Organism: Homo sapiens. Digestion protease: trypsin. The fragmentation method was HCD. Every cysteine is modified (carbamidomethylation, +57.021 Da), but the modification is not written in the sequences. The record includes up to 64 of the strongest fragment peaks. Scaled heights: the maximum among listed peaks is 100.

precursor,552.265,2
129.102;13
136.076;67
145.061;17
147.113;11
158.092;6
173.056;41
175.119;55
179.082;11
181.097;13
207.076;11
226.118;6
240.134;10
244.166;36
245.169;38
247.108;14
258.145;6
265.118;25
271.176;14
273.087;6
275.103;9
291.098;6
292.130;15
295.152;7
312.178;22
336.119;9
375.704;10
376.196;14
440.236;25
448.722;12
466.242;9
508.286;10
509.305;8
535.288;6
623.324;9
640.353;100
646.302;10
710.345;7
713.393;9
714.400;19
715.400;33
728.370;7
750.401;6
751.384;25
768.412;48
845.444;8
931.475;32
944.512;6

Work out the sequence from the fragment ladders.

The precursor at m/z 552.265 with charge 2+ has a neutral mass of 1102.515 Da.

The y ions, taken from the C-terminus, build up from water plus a proton (19.018):
y1 175.119: +156.101 = R
y2 312.178: +137.059 = H
y3 440.236: +128.058 = Q
y5 640.353: +200.117 = a mass that would fit L/I + S, or T + V
y6 768.412: +128.059 = Q
y7 931.475: +163.063 = Y
Last y -> MH+ (whole peptide): 172.05 = a mass that would fit D + G

Reading from the N-terminal end, the b series starts at a proton (1.007):
b(n) 173.056: +172.049 = a mass that would fit D + G
b(n) 336.119: +163.063 = Y

Sequence with mass gaps: <gap 172.049>YQ<gap 200.117>QHR.

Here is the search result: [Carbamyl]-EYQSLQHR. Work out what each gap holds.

172.049 = [Carbamyl]-E (calculated 172.048)
200.117 = SL (calculated 200.116)
Calculated mass 1102.516 Da; observed 1102.515 Da.

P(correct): 0.99
Ion assignments: {"immonium Y": 136.076, "a1": 145.061, "y1-NH3": 158.092, "b1": 173.056, "y1": 175.119, "internal-YQ": 292.130, "y2-NH3": 295.152, "y2": 312.178, "b2": 336.119, "y6-H2O^2": 375.704, "y6-NH3^2": 376.196, "y3": 440.236, "y7^2": 466.242, "y5-NH3": 623.324, "y5": 640.353, "y6-H2O": 750.401, "y6-NH3": 751.384, "y6": 768.412, "y7": 931.475}